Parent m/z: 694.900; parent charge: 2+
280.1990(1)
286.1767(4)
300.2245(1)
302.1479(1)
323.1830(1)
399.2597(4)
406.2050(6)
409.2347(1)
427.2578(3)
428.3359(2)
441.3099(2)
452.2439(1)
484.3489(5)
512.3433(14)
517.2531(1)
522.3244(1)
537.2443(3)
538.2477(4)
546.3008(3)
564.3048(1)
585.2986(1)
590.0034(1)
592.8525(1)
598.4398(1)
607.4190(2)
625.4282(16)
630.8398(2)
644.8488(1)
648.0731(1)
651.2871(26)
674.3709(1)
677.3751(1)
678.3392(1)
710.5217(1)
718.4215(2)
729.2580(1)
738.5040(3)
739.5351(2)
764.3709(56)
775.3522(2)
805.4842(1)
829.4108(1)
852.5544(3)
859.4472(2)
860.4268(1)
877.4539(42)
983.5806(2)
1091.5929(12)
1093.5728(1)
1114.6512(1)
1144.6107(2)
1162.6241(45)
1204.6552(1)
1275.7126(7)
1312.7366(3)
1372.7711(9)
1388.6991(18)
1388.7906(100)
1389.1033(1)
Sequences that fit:
* LLAK[+86.0368]ILNMSSGR - fairly confident
PTMs: hydroxyisobutyrylation on K4 | Elemental formula: C60H109N17O18S | Explained intensity: 82% | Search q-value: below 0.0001 | From protein: 3-hydroxyisobutyrate dehydrogenase, mitochondrial (Hibadh, Q99L13) | Residues: 238-249 | Taxon: Mus musculus
Matched peaks: 280.1990 is b3-H2O | 286.1767 is internal-AK[+86.0368] | 302.1479 is y3-NH3 | 399.2597 is internal-LAK[+86.0368] | 406.2050 is y4 | 441.3099 is internal-K[+86.0368]IL | 484.3489 is a4 | 512.3433 is b4 | 537.2443 is y5 | 546.3008 is y9++ | 607.4190 is b5-H2O | 625.4282 is b5 | 651.2871 is y6 | 764.3709 is y7 | 852.5544 is b7 | 859.4472 is y8-H2O | 860.4268 is y8-NH3 | 877.4539 is y8 | 1091.5929 is y9 | 1144.6107 is y10-H2O | 1162.6241 is y10 | 1275.7126 is y11 | 1388.7906 is p

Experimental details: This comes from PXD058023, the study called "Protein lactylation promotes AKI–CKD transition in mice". organism=Mus musculus. Experimental condition: material: kidney. The digesting enzyme was trypsin. Spectrometer: timsTOF Pro. Fragment m/z values are singly charged equivalents where a charge could be assigned, and as recorded otherwise.